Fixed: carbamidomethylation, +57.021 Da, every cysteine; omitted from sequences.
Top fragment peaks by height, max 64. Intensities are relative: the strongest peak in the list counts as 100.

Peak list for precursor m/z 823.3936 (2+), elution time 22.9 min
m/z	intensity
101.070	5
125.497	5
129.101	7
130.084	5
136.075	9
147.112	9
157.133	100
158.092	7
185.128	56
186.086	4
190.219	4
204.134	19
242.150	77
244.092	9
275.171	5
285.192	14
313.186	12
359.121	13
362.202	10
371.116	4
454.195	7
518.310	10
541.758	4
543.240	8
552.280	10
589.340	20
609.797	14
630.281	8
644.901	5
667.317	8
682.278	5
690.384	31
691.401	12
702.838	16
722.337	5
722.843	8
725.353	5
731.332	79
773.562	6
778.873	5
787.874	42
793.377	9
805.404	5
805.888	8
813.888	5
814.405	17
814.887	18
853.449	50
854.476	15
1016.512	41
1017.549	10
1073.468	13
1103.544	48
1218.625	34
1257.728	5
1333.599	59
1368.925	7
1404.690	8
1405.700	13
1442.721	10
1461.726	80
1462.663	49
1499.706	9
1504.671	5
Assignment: ALGADDSYYTARSAGK 99%
Modifications: none
Chemical formula: C70H108N20O26
Monoisotopic mass: 1644.7744 Da
Intensity explained: 63%
From protein: Tyrosine-protein kinase ZAP-70 (ZAP70, P43403)
Residues: 485-500
Taxon: Homo sapiens
Labelled peaks:
101.070	5	?
125.497	5	?
129.101	7	y1-H2O
130.084	5	y1-NH3
136.075	9	Y immonium
147.112	9	y1
157.133	100	a2
158.092	7	?
185.128	56	b2
186.086	4	?
190.219	4	?
204.134	19	y2
242.150	77	b3
244.092	9	int. GAD
275.171	5	y3
285.192	14	a4
313.186	12	b4
359.121	13	int. GADD
362.202	10	y4
371.116	4	?
454.195	7	?
518.310	10	?
541.758	4	?
543.240	8	b6
552.280	10	y10 2+
589.340	20	y6
609.797	14	?
630.281	8	?
644.901	5	?
667.317	8	?
682.278	5	?
690.384	31	y7
691.401	12	?
702.838	16	?
722.337	5	?
722.843	8	?
725.353	5	?
731.332	79	y14 2+
773.562	6	?
778.873	5	y15-H2O 2+
787.874	42	y15 2+
793.377	9	?
805.404	5	?
805.888	8	?
813.888	5	?
814.405	17	?
814.887	18	prec-NH3 2+
853.449	50	y8
854.476	15	?
1016.512	41	y9
1017.549	10	?
1073.468	13	?
1103.544	48	y10
1218.625	34	?
1257.728	5	?
1333.599	59	y12
1368.925	7	?
1404.690	8	?
1405.700	13	?
1442.721	10	?
1461.726	80	?
1462.663	49	?
1499.706	9	?
1504.671	5	?

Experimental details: The biological material was derived from Homo sapiens. The digestion used trypsin. Note that fragmentation was by HCD.